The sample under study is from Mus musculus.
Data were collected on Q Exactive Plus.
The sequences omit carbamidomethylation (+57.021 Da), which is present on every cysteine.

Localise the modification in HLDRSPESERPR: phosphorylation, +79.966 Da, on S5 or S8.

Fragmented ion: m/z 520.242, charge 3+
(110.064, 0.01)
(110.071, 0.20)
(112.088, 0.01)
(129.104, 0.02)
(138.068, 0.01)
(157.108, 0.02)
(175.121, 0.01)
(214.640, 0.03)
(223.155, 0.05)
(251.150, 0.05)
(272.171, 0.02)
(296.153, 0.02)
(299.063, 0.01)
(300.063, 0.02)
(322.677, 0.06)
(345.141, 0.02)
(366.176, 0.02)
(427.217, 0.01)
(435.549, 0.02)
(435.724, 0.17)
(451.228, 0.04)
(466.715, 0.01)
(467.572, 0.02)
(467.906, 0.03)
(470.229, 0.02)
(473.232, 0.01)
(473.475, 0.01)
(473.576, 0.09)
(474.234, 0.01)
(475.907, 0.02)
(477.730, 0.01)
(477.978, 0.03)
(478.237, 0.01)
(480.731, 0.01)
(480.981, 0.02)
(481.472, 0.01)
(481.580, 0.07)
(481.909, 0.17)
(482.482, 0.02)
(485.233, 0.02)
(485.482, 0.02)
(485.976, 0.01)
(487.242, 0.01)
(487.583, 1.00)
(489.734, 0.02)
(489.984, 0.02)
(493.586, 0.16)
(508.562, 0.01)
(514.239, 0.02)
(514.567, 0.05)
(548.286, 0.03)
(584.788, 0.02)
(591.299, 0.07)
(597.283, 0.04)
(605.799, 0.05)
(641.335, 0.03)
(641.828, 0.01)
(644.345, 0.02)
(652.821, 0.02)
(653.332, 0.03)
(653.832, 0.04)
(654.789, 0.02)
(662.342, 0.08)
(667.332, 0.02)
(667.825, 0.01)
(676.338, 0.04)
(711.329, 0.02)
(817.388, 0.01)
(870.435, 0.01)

It sits on S5: HLDRS[+79.9663]PESERPR. Compatible with y5++ at 322.677, b5++ at 345.141 and y7++ at 435.724: S5. Not compatible: S8.

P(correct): 0.99
Explained peaks: [(110.071, "Imm-H"), (112.088, "Imm-R-NH3"), (157.108, "y1-H2O+"), (175.121, "y1+"), (214.640, "y3++"), (223.155, "a2+"), (251.150, "b2+"), (272.171, "y2+"), (296.153, "b5-H3PO4++"), (322.677, "y5++"), (345.141, "b5++"), (366.176, "b3+"), (427.217, "y7-NH3++"), (435.724, "y7++"), (470.229, "y8-H3PO4++"), (487.583, "precursor-H3PO4+++"), (514.239, "precursor-H2O+++"), (514.567, "precursor-NH3+++"), (548.286, "y9-H3PO4++"), (591.299, "b5-H3PO4+"), (605.799, "y10-H3PO4++"), (644.345, "y5+"), (654.789, "y10++"), (662.342, "y11-H3PO4++"), (711.329, "y11++"), (817.388, "b7-H3PO4+"), (870.435, "y7+")]